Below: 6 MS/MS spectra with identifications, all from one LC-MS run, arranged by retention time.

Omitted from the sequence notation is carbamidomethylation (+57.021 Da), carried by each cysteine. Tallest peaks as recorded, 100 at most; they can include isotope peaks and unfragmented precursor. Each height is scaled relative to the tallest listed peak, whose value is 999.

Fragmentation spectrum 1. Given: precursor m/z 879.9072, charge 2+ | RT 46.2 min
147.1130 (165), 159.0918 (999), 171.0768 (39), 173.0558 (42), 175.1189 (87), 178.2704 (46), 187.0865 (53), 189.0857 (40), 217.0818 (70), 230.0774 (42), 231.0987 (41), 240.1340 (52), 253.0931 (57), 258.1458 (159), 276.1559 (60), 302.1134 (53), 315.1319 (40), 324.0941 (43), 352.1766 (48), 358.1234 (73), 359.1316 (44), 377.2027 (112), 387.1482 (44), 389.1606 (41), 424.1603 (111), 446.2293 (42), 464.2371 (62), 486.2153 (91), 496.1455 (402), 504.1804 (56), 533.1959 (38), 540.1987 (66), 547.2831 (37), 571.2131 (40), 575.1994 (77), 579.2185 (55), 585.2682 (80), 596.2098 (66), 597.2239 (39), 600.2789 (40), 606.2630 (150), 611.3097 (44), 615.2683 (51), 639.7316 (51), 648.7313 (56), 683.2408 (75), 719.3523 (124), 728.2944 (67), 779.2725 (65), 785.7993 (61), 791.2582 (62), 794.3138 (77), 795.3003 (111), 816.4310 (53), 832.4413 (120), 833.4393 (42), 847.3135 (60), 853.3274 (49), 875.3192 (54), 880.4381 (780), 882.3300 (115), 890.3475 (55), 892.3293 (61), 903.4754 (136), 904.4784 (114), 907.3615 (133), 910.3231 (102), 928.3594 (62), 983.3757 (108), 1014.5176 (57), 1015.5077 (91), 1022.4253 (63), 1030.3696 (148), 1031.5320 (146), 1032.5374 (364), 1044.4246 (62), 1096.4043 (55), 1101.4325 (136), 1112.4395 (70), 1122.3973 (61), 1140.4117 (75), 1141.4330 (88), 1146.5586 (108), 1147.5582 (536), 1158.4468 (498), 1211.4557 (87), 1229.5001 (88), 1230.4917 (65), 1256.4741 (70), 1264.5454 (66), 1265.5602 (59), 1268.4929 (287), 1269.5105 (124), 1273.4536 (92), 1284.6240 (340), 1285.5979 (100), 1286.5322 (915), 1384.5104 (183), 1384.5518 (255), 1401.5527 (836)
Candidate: SESTAHDQALLAECAR
P(correct): 90%
Competing matches: none
Annotation: y1 175.1189 | y5 606.2630 | y6 719.3523 | y7 832.4413 | y8 903.4754 | y9 1031.5320 | y10 1146.5586 | b2 217.0818 | b7 728.2944 | y3-NH3 389.1606 | y9-NH3 1014.5176 | b4-H2O 387.1482 | a2 189.0857 | y7 isotope 833.4393 | y8 isotope 904.4784

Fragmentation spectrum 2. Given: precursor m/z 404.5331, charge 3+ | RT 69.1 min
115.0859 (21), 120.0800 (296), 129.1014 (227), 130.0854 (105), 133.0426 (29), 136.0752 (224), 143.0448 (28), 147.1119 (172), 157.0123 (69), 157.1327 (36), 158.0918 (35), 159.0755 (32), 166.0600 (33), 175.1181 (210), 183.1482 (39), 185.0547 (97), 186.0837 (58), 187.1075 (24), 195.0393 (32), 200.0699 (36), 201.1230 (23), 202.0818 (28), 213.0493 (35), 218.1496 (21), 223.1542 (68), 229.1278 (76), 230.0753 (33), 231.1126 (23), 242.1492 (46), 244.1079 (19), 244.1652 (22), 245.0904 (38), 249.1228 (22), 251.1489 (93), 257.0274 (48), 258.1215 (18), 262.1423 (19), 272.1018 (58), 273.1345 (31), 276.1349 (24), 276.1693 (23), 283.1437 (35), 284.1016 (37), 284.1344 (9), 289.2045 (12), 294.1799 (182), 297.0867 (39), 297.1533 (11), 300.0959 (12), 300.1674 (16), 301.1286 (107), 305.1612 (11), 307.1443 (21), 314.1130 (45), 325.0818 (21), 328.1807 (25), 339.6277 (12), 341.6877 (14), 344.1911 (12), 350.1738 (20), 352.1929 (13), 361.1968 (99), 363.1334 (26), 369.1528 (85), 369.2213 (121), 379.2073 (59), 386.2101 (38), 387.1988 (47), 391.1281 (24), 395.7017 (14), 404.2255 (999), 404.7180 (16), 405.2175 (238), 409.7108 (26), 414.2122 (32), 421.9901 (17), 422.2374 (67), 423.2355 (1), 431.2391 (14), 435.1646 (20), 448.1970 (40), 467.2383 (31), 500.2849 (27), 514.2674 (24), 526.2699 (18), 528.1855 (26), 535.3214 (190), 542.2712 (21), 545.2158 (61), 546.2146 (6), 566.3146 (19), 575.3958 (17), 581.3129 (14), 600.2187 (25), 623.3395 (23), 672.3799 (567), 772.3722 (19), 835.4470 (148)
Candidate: DNFYHLQFK
P(correct): 99%
Competing matches: none
Annotation: y1 147.1119 | y2 294.1799 | y3 422.2374 | y4 535.3214 | y5 672.3799 | y6 835.4470 | b2 230.0753 | y1-H2O 129.1014 | y1-NH3 130.0854 | y2-H2O 276.1693 | y3-H2O 404.2255 | y5-NH3^2+ 328.1807 | y6-NH3^2+ 409.7108 | b2-NH3 213.0493 | a2 202.0818 | internal HL-CO 223.1542 | internal LQ 242.1492 | internal HL 251.1489 | internal YH-CO 273.1345 | internal QF 276.1349 | internal YH 301.1286 | internal HLQ 379.2073 | internal YHL 414.2122 | internal FYH 448.1970 | internal YHLQ 542.2712 | imm(F) 120.0800 | imm(Y) 136.0752

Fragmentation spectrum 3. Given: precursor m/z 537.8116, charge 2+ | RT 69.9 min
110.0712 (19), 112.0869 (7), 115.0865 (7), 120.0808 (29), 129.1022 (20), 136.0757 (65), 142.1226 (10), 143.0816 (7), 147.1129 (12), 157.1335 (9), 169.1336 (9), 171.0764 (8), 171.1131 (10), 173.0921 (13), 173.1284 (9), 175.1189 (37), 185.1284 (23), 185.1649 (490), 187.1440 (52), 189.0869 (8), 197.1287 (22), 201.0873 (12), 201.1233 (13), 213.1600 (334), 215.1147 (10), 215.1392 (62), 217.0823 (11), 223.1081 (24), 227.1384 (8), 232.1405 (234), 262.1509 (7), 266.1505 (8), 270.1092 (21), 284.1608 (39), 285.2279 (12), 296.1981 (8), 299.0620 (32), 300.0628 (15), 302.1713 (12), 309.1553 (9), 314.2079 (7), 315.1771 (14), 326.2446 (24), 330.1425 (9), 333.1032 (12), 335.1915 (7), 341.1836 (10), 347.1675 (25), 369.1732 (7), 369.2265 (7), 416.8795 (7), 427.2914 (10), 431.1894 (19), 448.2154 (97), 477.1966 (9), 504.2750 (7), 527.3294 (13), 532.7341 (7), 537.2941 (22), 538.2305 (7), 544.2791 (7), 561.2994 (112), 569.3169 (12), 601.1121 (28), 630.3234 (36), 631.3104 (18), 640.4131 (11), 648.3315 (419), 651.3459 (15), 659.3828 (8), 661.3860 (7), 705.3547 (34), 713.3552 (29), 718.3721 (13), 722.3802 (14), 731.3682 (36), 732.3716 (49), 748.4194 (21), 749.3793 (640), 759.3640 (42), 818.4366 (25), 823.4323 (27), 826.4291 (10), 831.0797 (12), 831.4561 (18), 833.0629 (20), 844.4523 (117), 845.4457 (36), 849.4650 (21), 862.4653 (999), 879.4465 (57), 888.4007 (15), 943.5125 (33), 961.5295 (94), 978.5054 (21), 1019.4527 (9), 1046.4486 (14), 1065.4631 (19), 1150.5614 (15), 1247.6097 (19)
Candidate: LVLTSLTDGR
P(correct): 99%
Competing matches: none
Annotation: y1 175.1189 | y2 232.1405 | y3 347.1675 | y4 448.2154 | y5 561.2994 | y6 648.3315 | y7 749.3793 | y8 862.4653 | y9 961.5295 | b2 213.1600 | b3 326.2446 | b4 427.2914 | y2-NH3 215.1147 | y3-NH3 330.1425 | y4-NH3 431.1894 | y6-H2O 630.3234 | y6-NH3 631.3104 | y7-H2O 731.3682 | y8-H2O 844.4523 | y9-H2O 943.5125 | a2 185.1649 | internal TS-H2O 171.0764 | internal SL-CO 173.1284 | internal LT-CO 187.1440 | internal TS 189.0869 | internal LT-H2O 197.1287 | internal SL 201.1233 | internal LT 215.1392 | internal TD 217.0823 | internal LTS-H2O 284.1608 | internal VLT-H2O 296.1981 | internal LTS 302.1713 | internal VLT 314.2079 | imm(R-NH3) 112.0869

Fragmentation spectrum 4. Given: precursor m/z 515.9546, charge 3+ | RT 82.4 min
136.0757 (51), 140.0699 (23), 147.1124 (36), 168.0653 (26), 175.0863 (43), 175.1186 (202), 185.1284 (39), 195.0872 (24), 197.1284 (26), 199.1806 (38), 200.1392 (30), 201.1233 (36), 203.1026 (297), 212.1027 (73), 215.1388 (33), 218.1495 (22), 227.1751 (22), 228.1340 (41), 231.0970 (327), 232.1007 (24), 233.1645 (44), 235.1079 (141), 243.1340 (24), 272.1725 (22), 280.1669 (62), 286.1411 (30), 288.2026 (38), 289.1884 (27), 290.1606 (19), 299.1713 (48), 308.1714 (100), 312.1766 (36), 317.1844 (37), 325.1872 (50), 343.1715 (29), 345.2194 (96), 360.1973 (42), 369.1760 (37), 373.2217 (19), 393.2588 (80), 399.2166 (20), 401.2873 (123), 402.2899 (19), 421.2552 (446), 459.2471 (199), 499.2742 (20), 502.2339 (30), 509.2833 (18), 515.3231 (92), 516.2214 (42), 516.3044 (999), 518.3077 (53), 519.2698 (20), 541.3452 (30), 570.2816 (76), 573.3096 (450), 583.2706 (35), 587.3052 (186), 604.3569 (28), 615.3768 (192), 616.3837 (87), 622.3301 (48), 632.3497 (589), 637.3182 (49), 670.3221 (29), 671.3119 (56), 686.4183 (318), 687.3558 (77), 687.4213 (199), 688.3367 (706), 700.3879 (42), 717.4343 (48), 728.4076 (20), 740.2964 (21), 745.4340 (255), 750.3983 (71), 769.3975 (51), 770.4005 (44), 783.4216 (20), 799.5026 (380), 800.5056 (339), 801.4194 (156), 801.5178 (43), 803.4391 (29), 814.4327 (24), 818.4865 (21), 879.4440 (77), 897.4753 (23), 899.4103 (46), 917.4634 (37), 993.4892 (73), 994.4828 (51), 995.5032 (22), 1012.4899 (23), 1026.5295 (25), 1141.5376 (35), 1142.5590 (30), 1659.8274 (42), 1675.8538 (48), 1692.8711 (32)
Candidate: HGLIPNLLDGGVNAR
P(correct): 99%
Competing matches: none
Annotation: y1 175.1186 | y3 360.1973 | y6 573.3096 | y7 688.3367 | y8 801.4194 | b2 195.0872 | b3 308.1714 | b4 421.2552 | b5 518.3077 | b6 632.3497 | b7 745.4340 | b7^2+ 373.2217 | y3-NH3 343.1715 | y7-H2O 670.3221 | y7-NH3 671.3119 | y9-NH3 897.4753 | b3-H2O 290.1606 | b7-NH3 728.4076 | a4 393.2588 | a6 604.3569 | a7 717.4343 | internal LI-CO 199.1806 | internal NL-CO 200.1392 | internal PN 212.1027 | internal LI 227.1751 | internal NL 228.1340 | internal LDG 286.1411 | internal IPN 325.1872

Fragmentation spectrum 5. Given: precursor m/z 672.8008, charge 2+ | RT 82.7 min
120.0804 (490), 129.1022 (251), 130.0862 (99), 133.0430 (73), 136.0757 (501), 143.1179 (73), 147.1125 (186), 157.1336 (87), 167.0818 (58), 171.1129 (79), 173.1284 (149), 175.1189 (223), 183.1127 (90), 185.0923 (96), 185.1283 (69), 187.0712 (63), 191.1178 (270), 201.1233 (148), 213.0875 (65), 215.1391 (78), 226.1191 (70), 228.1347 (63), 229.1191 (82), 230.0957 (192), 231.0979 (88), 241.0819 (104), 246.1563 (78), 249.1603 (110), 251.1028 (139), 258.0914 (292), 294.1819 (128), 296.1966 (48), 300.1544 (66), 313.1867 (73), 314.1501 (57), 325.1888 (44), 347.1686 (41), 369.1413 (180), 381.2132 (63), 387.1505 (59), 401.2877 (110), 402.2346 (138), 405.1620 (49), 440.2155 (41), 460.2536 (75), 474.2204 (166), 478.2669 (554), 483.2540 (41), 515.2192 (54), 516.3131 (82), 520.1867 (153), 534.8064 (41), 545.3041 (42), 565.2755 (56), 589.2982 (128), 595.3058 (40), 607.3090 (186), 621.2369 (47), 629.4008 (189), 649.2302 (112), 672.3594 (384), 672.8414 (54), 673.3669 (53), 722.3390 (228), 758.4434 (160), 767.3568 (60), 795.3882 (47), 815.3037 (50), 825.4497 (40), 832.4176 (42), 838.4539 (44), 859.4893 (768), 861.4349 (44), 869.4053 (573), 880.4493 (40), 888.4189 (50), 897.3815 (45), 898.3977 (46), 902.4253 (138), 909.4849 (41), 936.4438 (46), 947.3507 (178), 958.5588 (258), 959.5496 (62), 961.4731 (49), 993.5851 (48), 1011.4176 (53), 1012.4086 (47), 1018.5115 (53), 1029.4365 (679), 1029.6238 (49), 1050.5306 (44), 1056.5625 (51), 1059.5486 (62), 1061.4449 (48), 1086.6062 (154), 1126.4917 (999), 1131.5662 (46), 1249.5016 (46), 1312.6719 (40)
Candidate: AFPCFDEPSFK
P(correct): 99%
Competing matches: none
Annotation: y1 147.1125 | y2 294.1819 | y3 381.2132 | y4 478.2669 | y5 607.3090 | y6 722.3390 | y7 869.4053 | y8 1029.4365 | y8^2+ 515.2192 | y9 1126.4917 | y1-H2O 129.1022 | y1-NH3 130.0862 | y4-H2O 460.2536 | y5-H2O 589.2982 | y8-H2O 1011.4176 | y8-NH3 1012.4086 | a2 191.1178 | internal FPC 405.1620 | internal PCFD 520.1867 | internal PCFDE 649.2302 | imm(F) 120.0804 | imm(C(cam)) 133.0430

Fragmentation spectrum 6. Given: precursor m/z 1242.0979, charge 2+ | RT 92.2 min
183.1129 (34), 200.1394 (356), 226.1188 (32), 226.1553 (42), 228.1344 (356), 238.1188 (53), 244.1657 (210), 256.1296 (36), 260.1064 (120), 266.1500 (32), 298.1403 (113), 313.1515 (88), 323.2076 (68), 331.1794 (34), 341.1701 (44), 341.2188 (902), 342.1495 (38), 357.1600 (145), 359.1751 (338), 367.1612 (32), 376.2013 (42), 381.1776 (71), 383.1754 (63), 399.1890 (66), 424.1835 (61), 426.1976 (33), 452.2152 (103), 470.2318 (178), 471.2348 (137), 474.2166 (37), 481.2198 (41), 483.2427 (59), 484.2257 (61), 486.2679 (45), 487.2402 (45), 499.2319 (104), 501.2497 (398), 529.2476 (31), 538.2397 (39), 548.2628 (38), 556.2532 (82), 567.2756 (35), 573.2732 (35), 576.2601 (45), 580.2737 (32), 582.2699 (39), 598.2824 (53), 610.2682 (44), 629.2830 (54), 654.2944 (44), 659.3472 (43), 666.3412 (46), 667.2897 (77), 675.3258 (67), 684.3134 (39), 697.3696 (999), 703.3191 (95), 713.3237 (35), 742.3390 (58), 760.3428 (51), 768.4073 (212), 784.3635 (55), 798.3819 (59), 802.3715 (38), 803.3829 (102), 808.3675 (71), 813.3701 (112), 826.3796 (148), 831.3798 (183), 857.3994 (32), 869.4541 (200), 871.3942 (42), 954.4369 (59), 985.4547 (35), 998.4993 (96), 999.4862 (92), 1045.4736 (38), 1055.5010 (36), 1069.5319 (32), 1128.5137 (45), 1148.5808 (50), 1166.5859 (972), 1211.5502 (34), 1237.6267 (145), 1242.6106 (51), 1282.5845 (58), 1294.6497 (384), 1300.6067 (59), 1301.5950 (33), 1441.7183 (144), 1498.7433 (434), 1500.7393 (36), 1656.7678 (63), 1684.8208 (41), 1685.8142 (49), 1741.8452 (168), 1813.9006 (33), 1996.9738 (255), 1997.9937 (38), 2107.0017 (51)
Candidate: NLMQPSAGWGFGAPAETAPVCPPK
P(correct): 99%
Competing matches: none
Annotation: y2 244.1657 | y3 341.2188 | y4 501.2497 | y6 697.3696 | y7 768.4073 | y8 869.4541 | y9 998.4993 | y10 1069.5319 | y11 1166.5859 | y12 1237.6267 | y13 1294.6497 | y14 1441.7183 | y15 1498.7433 | y16 1684.8208 | y17 1741.8452 | y20 1996.9738 | b2 228.1344 | b3 359.1751 | b4 487.2402 | b9 985.4547 | y2-H2O 226.1553 | y3-H2O 323.2076 | y4-H2O 483.2427 | y4-NH3 484.2257 | y11-H2O 1148.5808 | y21-H2O 2107.0017 | b3-H2O 341.1701 | b3-NH3 342.1495 | b6-NH3 654.2944 | a2 200.1394 | a3 331.1794 | internal QP 226.1188 | internal PSA-H2O 238.1188 | internal PSA 256.1296 | internal MQ 260.1064 | internal PAE 298.1403 | internal QPS 313.1515 | internal MQP 357.1600 | internal PAET 399.1890 | internal PSAGW 499.2319 | internal PSAGWG 556.2532 | internal PAETAP 567.2756 | y16 isotope 1685.8142 | y20 isotope 1997.9937

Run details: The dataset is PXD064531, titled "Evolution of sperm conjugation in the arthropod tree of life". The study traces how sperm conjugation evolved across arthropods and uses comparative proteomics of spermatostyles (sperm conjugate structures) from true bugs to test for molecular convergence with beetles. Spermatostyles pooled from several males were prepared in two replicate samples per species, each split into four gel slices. Sample details: organism: Cuerna striata; material: spermatostyles (pooled from several males); extract: SDS-PAGE gel slice, in-gel tryptic digest; fraction: gel slice 2. Protease: trypsin. Acquired on Orbitrap Fusion Lumos.